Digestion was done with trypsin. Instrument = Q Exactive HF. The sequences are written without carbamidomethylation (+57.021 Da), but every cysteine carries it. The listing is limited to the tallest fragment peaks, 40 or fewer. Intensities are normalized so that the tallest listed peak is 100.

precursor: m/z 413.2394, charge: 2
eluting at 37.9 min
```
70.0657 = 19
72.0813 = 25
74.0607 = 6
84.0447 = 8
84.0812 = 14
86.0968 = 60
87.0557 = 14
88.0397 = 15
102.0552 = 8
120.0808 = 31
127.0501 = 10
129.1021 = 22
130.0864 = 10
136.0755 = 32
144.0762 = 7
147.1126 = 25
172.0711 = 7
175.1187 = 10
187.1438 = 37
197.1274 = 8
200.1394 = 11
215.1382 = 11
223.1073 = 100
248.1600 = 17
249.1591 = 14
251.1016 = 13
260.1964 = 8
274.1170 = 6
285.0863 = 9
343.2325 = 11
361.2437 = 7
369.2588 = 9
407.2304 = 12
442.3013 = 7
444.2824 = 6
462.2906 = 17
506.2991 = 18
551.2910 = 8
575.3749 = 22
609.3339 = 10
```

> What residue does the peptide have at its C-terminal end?
K, that is, lysine.

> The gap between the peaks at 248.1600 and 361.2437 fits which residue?
Peak-to-peak difference 113.0837; matches leucine or isoleucine (L/I), residue mass 113.0841.

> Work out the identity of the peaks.
74.0607: immonium T
84.0812: immonium K-NH3
86.0968: immonium L/I
129.1021: y1-H2O+
130.0864: y1-NH3+
136.0755: immonium Y
147.1126: y1+
187.1438: int. IT-CO
197.1274: int. IT-H2O
215.1382: int. IT
223.1073: a2+
248.1600: y2+
251.1016: b2+
343.2325: y3-H2O+
361.2437: y3+
444.2824: y4-H2O+
462.2906: y4+
575.3749: y5+

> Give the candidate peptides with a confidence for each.
SYITLTK
Chance of being right: 0.99
Could also be: -

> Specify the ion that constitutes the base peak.
The m/z 223.1073 peak is a2+, meaning the first 2 residues (SY), charge 1+, minus CO.